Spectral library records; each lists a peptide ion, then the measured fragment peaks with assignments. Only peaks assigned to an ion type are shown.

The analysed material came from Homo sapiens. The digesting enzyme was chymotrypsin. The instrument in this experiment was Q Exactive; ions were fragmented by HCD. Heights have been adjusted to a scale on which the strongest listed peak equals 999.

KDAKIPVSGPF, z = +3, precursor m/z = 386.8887
120.0810 999 immonium F
166.0863 399 y1
244.1284 77 b2
263.1387 170 y2
284.1602 81 int. PVS
327.2032 67 b6++
341.1823 97 int. PVSG
439.7597 83 b9-H2O++
440.2543 108 b9-NH3++
443.2603 61 b4
448.7636 380 b9++
538.3339 53 b5-H2O
556.3450 81 b5
653.3983 59 b6
P(correct): 0.99

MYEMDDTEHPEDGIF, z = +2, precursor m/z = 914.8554
120.0809 147 immonium F
136.0757 164 immonium Y
166.0862 179 y1
227.1023 28 int. PE
265.1184 49 int. YE-CO
267.1159 999 a2
279.1689 30 y2
293.1129 149 int. YE
295.1110 398 b2
342.1284 33 int. PED
424.1530 342 b3
512.2342 71 int. PEDGI
677.3145 193 y6
796.3603 38 y7-H2O
814.3690 95 y7
943.4215 29 y8
1044.4590 58 y9
1152.4033 53 b9
1159.4857 83 y10
1274.5160 161 y11
1387.5334 32 y12-H2O
1405.5562 225 y12
1493.5065 29 b12
1516.5845 73 y13-H2O
1534.5946 191 y13
1550.5327 143 b13
1663.6158 29 b14
1697.6522 39 y14
P(correct): 0.99

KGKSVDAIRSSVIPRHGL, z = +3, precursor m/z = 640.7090
169.0971 50 b2-NH3
186.1236 155 b2
314.2183 102 b3
326.1822 74 y3
478.2894 44 b9++
579.0043 122 y16+++
579.3377 226 y5
598.0108 91 y17+++
615.3489 154 b6
634.7053 228 p-H2O+++
635.0353 860 p-NH3+++
653.3907 410 y12++
671.3914 36 b13++
692.4221 38 y6
710.9058 178 y13++
760.4396 159 y14++
797.9700 53 b15++
803.9542 671 y15++
868.0007 233 y16++
888.0057 82 y17-NH3++
896.5135 999 y17++
965.5501 58 y9
P(correct): 0.99

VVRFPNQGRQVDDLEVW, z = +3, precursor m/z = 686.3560
120.0810 35 immonium F
159.0915 94 immonium W
205.0970 402 y1
243.1324 22 int. LE
304.1653 122 y2
355.2442 19 b3
591.8284 12 b10++
641.3625 19 b11++
698.8749 115 b12++
747.8709 19 b13-NH3++
756.3885 382 b13++
812.9306 130 b14++
868.9418 37 b15-NH3++
877.4521 999 b15++
926.9866 238 b16++
P(correct): 0.99